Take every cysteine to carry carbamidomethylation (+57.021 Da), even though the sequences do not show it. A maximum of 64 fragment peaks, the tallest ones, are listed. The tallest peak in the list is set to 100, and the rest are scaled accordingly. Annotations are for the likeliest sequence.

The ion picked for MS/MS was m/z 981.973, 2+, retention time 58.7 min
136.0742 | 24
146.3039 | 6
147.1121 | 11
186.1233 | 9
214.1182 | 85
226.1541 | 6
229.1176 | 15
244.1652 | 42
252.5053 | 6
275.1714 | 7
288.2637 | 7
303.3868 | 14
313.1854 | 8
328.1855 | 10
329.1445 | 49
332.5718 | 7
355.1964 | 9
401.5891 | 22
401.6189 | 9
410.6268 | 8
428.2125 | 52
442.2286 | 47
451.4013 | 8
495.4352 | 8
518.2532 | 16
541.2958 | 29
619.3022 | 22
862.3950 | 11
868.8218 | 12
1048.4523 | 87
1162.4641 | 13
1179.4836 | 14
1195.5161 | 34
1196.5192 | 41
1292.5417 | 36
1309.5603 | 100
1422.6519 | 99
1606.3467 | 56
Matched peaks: 147.1121 y1, 275.1714 y2, 518.2532 y4, 619.3022 y5, 862.3950 y7, 1048.4523 y9, 1195.5161 y10, 1309.5603 y11, 1422.6519 y12, 214.1182 b2, 313.1854 b3, 428.2125 b4, 541.2958 b5, 1292.5417 y11-NH3, 186.1233 a2, 229.1176 int(DI), 328.1855 int(VDI), 329.1445 int(NVD), 442.2286 int(NVDI), 1196.5192 y10 isotope
What it could be:
- VNVDIINFGENETNEQK 99%
Formula: C83H131N23O32 | Monoisotopic mass: 1961.9330 Da | Matched intensity: 74% | Bonds covered: 12 of 16 | Protein: 26S proteasome non-ATPase regulatory subunit 4 (O17453) | Species: Schistosoma mansoni

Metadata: The sample material stems from Schistosoma mansoni. Sample details: material: esophageal fragment of adult worm; time: adult, 45 days after mouse infection. Peptides were generated by digestion with trypsin. Spectrometer: Q Exactive HF.